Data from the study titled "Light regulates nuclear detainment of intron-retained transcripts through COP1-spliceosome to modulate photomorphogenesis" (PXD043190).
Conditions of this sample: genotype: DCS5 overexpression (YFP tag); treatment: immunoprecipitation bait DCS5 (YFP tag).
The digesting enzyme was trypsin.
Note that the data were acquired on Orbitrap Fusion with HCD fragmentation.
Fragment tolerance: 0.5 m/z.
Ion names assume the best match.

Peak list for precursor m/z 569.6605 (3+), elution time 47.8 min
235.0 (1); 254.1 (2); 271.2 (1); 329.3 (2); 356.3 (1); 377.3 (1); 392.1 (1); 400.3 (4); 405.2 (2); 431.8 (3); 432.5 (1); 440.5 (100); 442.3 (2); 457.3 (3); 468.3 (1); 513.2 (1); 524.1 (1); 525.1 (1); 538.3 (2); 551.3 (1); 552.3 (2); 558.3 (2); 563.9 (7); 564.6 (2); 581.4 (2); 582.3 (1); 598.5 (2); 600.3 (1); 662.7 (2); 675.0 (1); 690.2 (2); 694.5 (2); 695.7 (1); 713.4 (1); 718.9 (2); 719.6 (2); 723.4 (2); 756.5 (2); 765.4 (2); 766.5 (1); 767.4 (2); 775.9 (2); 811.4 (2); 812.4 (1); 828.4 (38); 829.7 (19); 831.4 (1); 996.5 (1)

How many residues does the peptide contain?
Length: 15 residues.

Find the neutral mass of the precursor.
1705.960 Da [(m/z − 1.00728) × 3].

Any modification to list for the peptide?
The answer is no.

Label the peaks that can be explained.
y_8(2+) 440.5, y_12(2+) 662.7, y_12(3+) 442.3, b_7 828.4, y_6-NH3 694.5, prec-H2O(3+) 563.9

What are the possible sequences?
1. NRIESLDPALLRPGR - 99%

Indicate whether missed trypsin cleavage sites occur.
The chain stayed uncut after R2, which makes 1.